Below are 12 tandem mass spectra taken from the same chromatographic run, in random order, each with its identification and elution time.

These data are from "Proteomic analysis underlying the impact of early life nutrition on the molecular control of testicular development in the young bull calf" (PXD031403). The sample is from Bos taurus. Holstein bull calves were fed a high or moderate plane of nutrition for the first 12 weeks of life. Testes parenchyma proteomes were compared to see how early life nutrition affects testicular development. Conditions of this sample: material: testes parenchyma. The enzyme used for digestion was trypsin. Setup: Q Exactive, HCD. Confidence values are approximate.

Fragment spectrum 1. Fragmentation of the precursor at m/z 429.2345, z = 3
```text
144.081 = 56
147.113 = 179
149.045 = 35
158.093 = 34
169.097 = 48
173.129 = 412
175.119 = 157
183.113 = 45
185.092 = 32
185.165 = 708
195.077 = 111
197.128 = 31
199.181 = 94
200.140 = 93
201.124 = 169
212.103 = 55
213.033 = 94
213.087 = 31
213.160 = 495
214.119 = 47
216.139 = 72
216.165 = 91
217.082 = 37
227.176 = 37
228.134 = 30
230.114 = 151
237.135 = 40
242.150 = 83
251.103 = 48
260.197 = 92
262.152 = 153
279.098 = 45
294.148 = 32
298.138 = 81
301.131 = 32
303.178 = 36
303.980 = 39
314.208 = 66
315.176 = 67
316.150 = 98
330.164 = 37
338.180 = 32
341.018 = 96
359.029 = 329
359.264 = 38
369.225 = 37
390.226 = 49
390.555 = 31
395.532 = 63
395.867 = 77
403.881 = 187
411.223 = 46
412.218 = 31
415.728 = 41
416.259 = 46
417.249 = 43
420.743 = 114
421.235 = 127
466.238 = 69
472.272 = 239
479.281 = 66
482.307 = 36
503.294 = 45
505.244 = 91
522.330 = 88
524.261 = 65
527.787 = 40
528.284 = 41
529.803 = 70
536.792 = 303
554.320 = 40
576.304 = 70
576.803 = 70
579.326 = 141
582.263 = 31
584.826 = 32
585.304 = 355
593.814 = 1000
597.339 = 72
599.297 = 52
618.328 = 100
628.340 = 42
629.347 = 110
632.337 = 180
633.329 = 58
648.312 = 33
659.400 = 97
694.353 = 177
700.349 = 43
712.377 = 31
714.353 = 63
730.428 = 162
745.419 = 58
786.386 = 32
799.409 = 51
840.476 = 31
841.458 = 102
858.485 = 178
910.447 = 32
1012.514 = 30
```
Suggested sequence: VNELREELQR
ID confidence: 99%
Other contenders: none
Explained peaks:
175.119,y1
303.178,y2
416.259,y3
415.728,y6^2
472.272,y7^2
536.792,y8^2
593.814,y9^2
214.119,b2
158.093,y1-17
528.284,y4-17
527.787,y8-18^2
585.304,y9-17^2
Further peaks fit a co-eluting peptide: TQTVQAHYVLK [z=3] - y1 147.113, b2 230.114, y2 260.197, y3 359.264, y4 522.330, y6 730.428, y7 858.485
Retention time: 33.7 min

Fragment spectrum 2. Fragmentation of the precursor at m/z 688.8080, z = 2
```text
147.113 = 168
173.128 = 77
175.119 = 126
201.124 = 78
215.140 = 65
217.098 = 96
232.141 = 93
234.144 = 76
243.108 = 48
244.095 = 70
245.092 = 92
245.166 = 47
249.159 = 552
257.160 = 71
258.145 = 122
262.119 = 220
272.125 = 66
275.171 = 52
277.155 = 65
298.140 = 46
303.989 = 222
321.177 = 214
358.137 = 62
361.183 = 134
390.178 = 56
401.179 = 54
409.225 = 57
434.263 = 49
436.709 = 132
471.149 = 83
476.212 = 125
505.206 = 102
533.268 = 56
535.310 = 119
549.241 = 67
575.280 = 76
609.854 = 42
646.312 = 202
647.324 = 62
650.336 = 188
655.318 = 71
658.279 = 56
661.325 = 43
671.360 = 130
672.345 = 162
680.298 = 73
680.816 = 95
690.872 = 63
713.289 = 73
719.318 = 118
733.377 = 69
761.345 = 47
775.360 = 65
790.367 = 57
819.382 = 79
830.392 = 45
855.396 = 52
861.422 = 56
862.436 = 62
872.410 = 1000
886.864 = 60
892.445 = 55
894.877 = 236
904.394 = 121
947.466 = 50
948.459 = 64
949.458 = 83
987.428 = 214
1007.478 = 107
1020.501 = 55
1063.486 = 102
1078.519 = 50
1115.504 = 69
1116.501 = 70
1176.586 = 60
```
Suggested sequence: FNQDPEAVDEGR
ID confidence: 99%
Other contenders: none
Explained peaks:
175.119,y1
232.141,y2
361.183,y3
476.212,y4
575.280,y5
646.312,y6
775.360,y7
872.410,y8
436.709,y8^2
987.428,y9
1115.504,y10
262.119,b2
390.178,b3
505.206,b4
549.241,y10-18^2
245.092,b2-17
713.289,b6-18
680.298,precursor-17^2
298.140,internal PEA
358.137,internal NQD
1116.501,y10 isotope
Retention time: 29.9 min

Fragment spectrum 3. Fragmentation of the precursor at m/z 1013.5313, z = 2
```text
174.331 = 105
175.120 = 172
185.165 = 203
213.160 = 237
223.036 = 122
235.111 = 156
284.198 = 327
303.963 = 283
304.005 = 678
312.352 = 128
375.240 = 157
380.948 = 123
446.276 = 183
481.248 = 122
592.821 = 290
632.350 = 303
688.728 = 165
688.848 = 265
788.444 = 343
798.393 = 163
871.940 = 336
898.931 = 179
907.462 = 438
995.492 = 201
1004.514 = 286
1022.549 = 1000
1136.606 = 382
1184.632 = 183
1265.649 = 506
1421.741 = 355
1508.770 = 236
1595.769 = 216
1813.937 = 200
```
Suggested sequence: LVAFSSGVENPHGVWAVTR
ID confidence: 99%
Other contenders: none
Explained peaks:
175.120,y1
375.240,y3
446.276,y4
632.350,y5
788.444,y7
1022.549,y9
1136.606,y10
1265.649,y11
1421.741,y13
1508.770,y14
798.393,y15^2
871.940,y16^2
1813.937,y17
907.462,y17^2
213.160,b2
284.198,b3
1004.514,b10
898.931,y17-17^2
688.848,b14-18^2
185.165,a2
235.111,internal FS
Retention time: 75.8 min

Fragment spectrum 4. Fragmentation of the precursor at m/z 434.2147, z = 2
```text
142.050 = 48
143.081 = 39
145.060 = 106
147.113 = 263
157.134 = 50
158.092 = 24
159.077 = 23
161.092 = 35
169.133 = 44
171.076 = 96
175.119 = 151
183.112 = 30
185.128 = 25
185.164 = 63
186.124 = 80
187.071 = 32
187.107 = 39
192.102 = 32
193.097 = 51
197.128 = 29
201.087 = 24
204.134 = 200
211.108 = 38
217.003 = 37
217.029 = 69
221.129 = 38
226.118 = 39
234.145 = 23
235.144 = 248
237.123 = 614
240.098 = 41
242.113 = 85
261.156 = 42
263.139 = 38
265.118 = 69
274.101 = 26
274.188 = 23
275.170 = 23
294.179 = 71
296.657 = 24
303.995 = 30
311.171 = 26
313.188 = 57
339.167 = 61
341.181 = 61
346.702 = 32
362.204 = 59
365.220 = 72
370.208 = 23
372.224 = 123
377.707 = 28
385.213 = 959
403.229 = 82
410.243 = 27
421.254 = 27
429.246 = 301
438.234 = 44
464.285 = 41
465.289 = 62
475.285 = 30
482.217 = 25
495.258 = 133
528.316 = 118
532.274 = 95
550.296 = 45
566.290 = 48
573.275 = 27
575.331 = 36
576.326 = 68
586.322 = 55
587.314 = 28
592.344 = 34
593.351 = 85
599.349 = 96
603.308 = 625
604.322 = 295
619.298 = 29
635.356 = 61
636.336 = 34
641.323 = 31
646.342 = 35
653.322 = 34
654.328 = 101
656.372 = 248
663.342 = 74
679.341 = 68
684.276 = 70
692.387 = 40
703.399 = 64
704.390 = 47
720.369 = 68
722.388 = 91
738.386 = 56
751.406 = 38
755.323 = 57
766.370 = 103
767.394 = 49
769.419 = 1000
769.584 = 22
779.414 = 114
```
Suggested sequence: TYAELDR
ID confidence: 95%
Other contenders: none
Explained peaks:
175.119,y1
403.229,y3
532.274,y4
603.308,y5
766.370,y6
265.118,b2
158.092,y1-17
237.123,a2
Further peaks fit a co-eluting peptide: SGEQVAFK [z=2] - b2 145.060, y1 147.113, b3 274.101, y2 294.179, y3 365.220, y4 464.285, y5 592.344
Retention time: 27.0 min

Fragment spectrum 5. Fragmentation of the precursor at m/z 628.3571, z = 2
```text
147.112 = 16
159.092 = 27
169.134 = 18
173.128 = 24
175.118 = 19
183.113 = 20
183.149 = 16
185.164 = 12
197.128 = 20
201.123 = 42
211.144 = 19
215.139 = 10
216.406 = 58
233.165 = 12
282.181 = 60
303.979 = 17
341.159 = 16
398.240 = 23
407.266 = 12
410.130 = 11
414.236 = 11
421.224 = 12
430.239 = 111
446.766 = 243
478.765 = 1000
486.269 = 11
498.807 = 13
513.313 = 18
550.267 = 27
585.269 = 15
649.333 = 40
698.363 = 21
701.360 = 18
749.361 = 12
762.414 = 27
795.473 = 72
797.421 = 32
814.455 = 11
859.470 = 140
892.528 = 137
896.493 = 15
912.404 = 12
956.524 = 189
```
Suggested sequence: LSVPPLVEVM(+15.99)R
ID confidence: 99%
Other contenders: none
Explained peaks:
175.118,y1
421.224,y3
550.267,y4
649.333,y5
762.414,y6
859.470,y7
430.239,y7^2
956.524,y8
478.765,y8^2
201.123,b2
486.269,y4-64
795.473,y7-64
398.240,y7-64^2
892.528,y8-64
446.766,y8-64^2
183.113,b2-18
282.181,b3-18
173.128,a2
169.134,internal VP-28
183.149,internal PL-28
197.128,internal VP
211.144,internal PL
407.266,internal VPPL
Retention time: 76.8 min

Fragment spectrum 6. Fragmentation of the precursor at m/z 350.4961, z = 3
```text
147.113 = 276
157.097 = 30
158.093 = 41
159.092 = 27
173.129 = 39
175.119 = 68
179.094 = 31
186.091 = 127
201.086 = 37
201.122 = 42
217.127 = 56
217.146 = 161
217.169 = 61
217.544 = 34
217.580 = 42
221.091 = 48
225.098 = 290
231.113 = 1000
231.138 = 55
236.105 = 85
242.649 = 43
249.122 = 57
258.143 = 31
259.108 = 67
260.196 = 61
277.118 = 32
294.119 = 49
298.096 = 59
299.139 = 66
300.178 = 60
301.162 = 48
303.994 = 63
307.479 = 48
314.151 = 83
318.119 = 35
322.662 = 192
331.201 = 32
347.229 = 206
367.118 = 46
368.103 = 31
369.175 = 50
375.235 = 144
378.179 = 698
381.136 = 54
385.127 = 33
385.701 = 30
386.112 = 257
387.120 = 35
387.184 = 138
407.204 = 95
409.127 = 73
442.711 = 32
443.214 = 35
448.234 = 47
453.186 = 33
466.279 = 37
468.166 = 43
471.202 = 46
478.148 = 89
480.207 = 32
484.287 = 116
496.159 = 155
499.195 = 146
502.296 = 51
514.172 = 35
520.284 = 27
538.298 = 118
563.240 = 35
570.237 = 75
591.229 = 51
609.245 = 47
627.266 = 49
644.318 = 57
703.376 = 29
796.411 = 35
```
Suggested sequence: EFEC(+57.02)HSLK
ID confidence: 99%
Other contenders: none
Explained peaks:
147.113,y1
260.196,y2
347.229,y3
484.287,y4
242.649,y4^2
644.318,y5
322.662,y5^2
387.184,y6^2
307.479,y7^3
277.118,b2
466.279,y4-18
314.151,y5-17^2
378.179,y6-18^2
259.108,b2-18
249.122,a2
367.118,internal C(+57.02)HS-18
385.127,internal C(+57.02)HS
514.172,internal EC(+57.02)HS
Retention time: 23.8 min

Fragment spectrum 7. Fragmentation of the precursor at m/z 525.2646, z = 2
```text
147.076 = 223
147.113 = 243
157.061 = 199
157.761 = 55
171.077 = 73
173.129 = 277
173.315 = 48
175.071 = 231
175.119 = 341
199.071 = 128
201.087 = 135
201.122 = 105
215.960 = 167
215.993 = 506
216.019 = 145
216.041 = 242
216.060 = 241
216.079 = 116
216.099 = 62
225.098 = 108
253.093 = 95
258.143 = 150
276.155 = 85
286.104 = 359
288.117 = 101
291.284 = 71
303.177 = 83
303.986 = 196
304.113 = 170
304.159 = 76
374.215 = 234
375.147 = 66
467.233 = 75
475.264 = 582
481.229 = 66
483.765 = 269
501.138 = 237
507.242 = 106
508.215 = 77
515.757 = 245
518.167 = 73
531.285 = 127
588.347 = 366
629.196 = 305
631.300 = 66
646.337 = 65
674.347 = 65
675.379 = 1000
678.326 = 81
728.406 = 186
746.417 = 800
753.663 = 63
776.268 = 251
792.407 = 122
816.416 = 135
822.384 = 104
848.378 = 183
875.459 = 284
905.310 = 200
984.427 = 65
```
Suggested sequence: SSEASLTAQR
ID confidence: 99%
Other contenders: none
Explained peaks:
175.119,y1
303.177,y2
374.215,y3
475.264,y4
588.347,y5
675.379,y6
746.417,y7
875.459,y8
175.071,b2
304.113,b3
375.147,b4
728.406,y7-18
157.061,b2-18
286.104,b3-18
147.076,a2
173.129,internal SL-28
201.087,internal EA
201.122,internal SL
288.117,internal SEA
Retention time: 21.1 min

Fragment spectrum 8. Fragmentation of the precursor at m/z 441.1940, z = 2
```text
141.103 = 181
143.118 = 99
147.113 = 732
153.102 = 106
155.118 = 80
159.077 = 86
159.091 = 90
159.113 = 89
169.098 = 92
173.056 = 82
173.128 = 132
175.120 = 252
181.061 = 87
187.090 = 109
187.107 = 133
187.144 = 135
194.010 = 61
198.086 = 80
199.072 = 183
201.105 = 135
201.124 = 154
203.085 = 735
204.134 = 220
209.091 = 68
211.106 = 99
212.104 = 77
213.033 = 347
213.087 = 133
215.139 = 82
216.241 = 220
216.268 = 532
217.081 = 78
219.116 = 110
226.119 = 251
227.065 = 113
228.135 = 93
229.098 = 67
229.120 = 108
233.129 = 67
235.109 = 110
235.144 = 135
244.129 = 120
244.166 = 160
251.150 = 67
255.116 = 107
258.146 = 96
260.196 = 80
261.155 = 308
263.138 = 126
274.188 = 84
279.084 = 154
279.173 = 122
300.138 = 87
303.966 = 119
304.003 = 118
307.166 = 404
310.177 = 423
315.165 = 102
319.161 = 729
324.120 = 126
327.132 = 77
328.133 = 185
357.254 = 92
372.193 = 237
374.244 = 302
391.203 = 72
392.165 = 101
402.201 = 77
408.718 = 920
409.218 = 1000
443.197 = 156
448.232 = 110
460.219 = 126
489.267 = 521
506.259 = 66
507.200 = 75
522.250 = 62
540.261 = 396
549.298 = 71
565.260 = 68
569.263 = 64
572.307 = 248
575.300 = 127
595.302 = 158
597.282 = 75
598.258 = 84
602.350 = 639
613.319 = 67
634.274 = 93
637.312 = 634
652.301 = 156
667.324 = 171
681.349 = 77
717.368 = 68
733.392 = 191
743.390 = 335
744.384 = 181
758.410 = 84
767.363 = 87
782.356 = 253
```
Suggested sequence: EDPMSFR
ID confidence: 90%
Other contenders: none
Explained peaks:
175.120,y1
409.218,y3
540.261,y4
637.312,y5
319.161,y5^2
391.203,y3-18
522.250,y4-18
227.065,b2-18
324.120,b3-18
217.081,a2
Further peaks fit a co-eluting peptide: M(+15.99)MLDLNK [z=2] - y1 147.113, y2 261.155, b2 279.084, y3 374.244, b3 392.165, y4 489.267, y5 602.350, y6 733.392
Retention time: 39.8 min

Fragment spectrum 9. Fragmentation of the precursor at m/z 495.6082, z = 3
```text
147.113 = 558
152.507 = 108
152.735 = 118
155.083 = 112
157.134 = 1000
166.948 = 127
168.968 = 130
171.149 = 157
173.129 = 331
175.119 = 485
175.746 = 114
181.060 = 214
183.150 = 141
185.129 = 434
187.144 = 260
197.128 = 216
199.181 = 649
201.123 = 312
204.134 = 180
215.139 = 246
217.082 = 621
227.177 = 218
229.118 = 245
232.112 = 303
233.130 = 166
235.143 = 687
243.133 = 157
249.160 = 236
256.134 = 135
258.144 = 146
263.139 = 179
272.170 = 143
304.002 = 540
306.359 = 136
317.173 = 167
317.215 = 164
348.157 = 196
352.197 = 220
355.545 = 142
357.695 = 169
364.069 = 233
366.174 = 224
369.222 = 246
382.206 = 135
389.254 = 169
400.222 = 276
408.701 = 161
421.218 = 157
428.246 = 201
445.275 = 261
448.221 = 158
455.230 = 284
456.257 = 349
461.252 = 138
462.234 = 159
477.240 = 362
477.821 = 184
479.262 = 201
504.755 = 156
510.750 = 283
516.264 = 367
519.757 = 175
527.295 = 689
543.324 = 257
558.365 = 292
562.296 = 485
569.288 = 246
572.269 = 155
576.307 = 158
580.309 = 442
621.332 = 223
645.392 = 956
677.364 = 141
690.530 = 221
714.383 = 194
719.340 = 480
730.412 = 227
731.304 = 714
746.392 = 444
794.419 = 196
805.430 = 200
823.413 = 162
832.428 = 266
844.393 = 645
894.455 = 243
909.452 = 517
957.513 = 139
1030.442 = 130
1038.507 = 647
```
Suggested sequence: EVHLTPYSLQAVK
ID confidence: 99%
Other contenders: none
Explained peaks:
147.113,y1
317.215,y3
445.275,y4
558.365,y5
645.392,y6
229.118,b2
366.174,b3
479.262,b4
580.309,b5
677.364,b6
428.246,y4-17
461.252,b4-18
562.296,b5-18
909.452,b8-18
455.230,b8-18^2
201.123,a2
348.157,internal PYS
352.197,internal HLT
Retention time: 61.6 min

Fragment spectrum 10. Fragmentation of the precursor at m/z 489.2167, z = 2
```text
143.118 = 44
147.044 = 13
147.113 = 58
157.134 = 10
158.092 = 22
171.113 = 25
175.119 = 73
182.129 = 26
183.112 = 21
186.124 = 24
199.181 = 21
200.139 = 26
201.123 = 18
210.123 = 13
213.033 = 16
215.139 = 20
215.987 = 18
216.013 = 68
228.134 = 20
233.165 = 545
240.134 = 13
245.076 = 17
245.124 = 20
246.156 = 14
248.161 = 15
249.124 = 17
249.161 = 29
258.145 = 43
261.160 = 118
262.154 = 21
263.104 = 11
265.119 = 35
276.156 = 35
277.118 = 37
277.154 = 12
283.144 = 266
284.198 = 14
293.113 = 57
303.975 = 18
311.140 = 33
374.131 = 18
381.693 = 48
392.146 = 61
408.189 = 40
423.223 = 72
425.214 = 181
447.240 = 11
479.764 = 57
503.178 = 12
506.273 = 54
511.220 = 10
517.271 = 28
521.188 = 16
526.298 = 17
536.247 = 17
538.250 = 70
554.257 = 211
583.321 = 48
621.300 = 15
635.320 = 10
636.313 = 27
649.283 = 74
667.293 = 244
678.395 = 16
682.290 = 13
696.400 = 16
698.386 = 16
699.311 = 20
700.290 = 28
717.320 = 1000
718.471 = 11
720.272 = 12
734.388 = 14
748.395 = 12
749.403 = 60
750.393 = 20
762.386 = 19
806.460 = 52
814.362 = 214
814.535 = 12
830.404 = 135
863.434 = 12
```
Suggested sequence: YFEDFEK
ID confidence: 99%
Other contenders: none
Explained peaks:
147.113,y1
276.156,y2
423.223,y3
538.250,y4
667.293,y5
814.362,y6
311.140,b2
258.145,y2-18
649.283,y5-18
283.144,a2
392.146,internal FED
521.188,internal EDFE
Retention time: 47.9 min

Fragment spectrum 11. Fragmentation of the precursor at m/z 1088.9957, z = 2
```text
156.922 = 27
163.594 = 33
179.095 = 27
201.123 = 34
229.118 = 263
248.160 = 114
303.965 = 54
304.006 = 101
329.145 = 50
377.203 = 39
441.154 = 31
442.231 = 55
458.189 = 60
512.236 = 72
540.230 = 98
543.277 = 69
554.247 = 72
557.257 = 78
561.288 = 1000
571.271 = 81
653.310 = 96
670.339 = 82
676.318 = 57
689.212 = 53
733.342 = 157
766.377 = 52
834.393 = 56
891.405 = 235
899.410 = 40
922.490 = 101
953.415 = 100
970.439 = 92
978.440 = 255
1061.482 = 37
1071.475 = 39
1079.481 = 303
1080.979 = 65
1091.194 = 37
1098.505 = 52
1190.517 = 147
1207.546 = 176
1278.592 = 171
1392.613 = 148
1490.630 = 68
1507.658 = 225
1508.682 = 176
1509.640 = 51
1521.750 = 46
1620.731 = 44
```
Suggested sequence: VEVDNLDNAQTSGTGDPSETK
ID confidence: 99%
Other contenders: none
Explained peaks:
248.160,y2
377.203,y3
561.288,y5
676.318,y6
733.342,y7
834.393,y8
891.405,y9
978.440,y10
1079.481,y11
1207.546,y12
1278.592,y13
1392.613,y14
1507.658,y15
1620.731,y16
229.118,b2
557.257,b5
670.339,b6
899.410,b8
970.439,b9
1098.505,b10
543.277,y5-18
1061.482,y11-18
1190.517,y12-17
1490.630,y15-17
540.230,b5-17
653.310,b6-17
953.415,b9-17
201.123,a2
329.145,internal VDN
442.231,internal VDNL
458.189,internal EVDN
Retention time: 37.2 min

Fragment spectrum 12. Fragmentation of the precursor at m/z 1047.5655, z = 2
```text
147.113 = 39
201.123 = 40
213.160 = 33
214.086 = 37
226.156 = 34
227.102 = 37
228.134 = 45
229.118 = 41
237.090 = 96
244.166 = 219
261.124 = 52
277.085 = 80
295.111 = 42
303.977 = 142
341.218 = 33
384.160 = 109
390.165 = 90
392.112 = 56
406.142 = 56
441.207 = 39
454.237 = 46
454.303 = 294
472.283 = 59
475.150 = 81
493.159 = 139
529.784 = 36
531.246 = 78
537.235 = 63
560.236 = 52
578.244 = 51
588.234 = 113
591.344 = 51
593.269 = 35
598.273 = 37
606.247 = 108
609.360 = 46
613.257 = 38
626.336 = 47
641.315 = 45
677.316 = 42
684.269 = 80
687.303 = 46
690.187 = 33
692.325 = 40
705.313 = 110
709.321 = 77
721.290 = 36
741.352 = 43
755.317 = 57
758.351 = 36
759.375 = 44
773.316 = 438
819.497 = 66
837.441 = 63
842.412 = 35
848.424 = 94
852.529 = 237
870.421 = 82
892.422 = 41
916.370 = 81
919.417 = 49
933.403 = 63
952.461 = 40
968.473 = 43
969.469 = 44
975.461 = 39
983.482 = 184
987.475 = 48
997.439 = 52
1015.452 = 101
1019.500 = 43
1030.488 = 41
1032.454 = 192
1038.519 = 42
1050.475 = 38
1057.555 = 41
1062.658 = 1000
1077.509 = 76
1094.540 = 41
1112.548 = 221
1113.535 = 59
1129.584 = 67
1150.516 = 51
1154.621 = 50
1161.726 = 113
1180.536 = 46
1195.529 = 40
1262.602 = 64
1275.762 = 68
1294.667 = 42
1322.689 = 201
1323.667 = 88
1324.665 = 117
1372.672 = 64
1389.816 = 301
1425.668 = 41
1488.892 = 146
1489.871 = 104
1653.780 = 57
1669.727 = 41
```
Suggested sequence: M(+15.99)EDTLVNNVPLPSTLPLPK
ID confidence: 99%
Other contenders: none
Explained peaks:
147.113,y1
244.166,y2
454.303,y4
852.529,y8
1062.658,y10
1161.726,y11
1275.762,y12
1389.816,y13
1488.892,y14
277.085,b2
392.112,b3
493.159,b4
606.247,b5
705.313,b6
933.403,b8
1032.454,b9
226.156,y2-18
475.150,b4-18
588.234,b5-18
641.315,b6-64
687.303,b6-18
916.370,b8-17
968.473,b9-64
1015.452,b9-17
677.316,a6
213.160,internal LV
609.360,internal PLPSTL
969.469,b9-64 isotope
Retention time: 97.0 min